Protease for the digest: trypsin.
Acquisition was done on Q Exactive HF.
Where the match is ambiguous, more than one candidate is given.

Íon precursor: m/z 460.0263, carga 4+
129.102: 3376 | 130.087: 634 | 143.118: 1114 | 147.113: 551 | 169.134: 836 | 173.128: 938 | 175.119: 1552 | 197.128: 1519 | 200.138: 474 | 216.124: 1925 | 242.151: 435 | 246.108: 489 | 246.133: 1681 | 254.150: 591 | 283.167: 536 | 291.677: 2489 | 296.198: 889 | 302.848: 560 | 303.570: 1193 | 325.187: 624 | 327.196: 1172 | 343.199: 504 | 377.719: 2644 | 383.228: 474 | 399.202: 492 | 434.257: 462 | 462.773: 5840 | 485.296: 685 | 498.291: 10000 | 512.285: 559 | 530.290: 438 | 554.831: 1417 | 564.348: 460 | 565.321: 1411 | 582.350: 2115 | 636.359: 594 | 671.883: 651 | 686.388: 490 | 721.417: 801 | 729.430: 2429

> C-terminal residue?
That is arginine (R).

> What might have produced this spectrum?
AKPVVSFIAGLTAPPGRR
Confidence: 0.99

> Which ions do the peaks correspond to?
- 175.119: y1
- 130.087: y3³⁺
- 485.296: y4
- 291.677: y5²⁺
- 327.196: y6²⁺
- 377.719: y7²⁺
- 434.257: y8²⁺
- 462.773: y9²⁺
- 498.291: y10²⁺
- 554.831: y11²⁺
- 671.883: y13²⁺
- 721.417: y14²⁺
- 200.138: b2
- 729.430: b7
- 565.321: y5-NH3
- 636.359: y6-NH3
- 564.348: b6-H2O
- 169.134: internal PV-CO
- 197.128: internal PV
- 242.151: internal IAG
- 296.198: internal PVV
- 343.199: internal AGLT
- 383.228: internal PVVS